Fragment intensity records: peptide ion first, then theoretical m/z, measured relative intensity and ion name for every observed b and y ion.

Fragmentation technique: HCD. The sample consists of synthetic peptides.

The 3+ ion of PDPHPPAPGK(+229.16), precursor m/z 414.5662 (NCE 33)
• 213.087  17 b2
• 224.103  2 b4^2
• 265.679  71 y3^2
• 272.629  9 b5^2
• 301.197  3 y4^2
• 310.140  3 b3
• 321.156  3 b6^2
• 349.724  5 y5^2
• 356.674  7 b7^2
• 376.276  19 y1
• 398.250  100 y6^2
• 433.297  45 y2
• 447.199  28 b4
• 466.779  4 y7^2
• 515.306  11 y8^2
• 530.350  84 y3
• 544.251  12 b5
• 572.819  2 y9^2
• 601.387  14 y4
• 698.440  15 y5
• 712.341  3 b7
• 795.493  14 y6

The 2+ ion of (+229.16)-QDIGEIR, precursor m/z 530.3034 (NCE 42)
• 175.119  67 y1
• 288.203  100 y2
• 358.229  20 b1
• 417.246  1 y3
• 473.256  73 b2
• 474.267  18 y4
• 586.340  17 b3
• 587.351  58 y5
• 643.361  32 b4
• 702.378  8 y6
• 772.404  48 b5

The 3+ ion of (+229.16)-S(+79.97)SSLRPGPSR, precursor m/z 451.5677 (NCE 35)
• 175.119  36 y1
• 257.143  18 y5^2
• 262.151  3 y2
• 335.193  7 y6^2
• 359.204  10 y3
• 391.735  11 y7^2
• 416.225  10 y4
• 420.713  19 b5^2
• 435.251  9 y8^2
• 478.767  18 y9^2
• 497.750  13 b7^2
• 513.278  100 y5
• 571.233  5 b3
• 589.792  6 b9^2

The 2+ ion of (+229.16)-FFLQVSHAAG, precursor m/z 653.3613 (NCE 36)
• 218.114  3 y3
• 355.172  20 y4
• 377.239  17 b1
• 442.204  8 y5
• 524.307  38 b2
• 544.808  39 b7^2
• 580.327  28 b8^2
• 637.391  58 b3
• 765.450  98 b4
• 864.518  58 b5
• 951.550  100 b6